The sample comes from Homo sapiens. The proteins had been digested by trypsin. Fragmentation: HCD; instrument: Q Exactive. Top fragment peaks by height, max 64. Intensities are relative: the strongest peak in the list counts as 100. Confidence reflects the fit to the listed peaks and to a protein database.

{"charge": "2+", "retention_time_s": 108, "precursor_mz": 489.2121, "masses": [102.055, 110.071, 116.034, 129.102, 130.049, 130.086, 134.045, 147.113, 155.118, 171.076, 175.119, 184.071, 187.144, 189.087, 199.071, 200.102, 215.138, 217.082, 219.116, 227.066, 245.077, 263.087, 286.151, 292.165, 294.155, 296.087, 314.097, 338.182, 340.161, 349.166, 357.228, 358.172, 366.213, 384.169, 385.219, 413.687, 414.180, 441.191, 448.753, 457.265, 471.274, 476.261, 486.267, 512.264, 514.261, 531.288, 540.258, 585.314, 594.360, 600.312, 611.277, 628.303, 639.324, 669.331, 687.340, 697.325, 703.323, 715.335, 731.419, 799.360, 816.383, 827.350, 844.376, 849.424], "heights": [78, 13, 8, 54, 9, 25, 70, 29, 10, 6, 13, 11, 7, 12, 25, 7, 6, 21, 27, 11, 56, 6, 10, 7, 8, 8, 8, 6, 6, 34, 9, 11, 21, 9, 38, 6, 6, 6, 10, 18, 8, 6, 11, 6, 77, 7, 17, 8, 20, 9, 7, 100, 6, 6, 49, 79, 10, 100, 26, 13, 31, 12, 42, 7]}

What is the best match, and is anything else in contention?
* REVENSED - 0.99

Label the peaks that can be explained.
134.045 is y1, 263.087 is y2, 286.151 is b2, 385.219 is b3, 514.261 is b4, 628.303 is b5, 715.335 is b6, 358.172 is b6^2+, 844.376 is b7, 116.034 is y1-H2O, 245.077 is y2-H2O, 611.277 is b5-NH3, 697.325 is b6-H2O, 349.166 is b6-H2O^2+, 827.350 is b7-NH3, 413.687 is b7-H2O^2+, 414.180 is b7-NH3^2+, 357.228 is a3, 486.267 is a4, 600.312 is a5, 687.340 is a6, 816.383 is a7, 189.087 is SE-CO internal, 199.071 is SE-H2O internal, 217.082 is SE internal, 102.055 is immonium E

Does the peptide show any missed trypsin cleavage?
missed=1; after R1.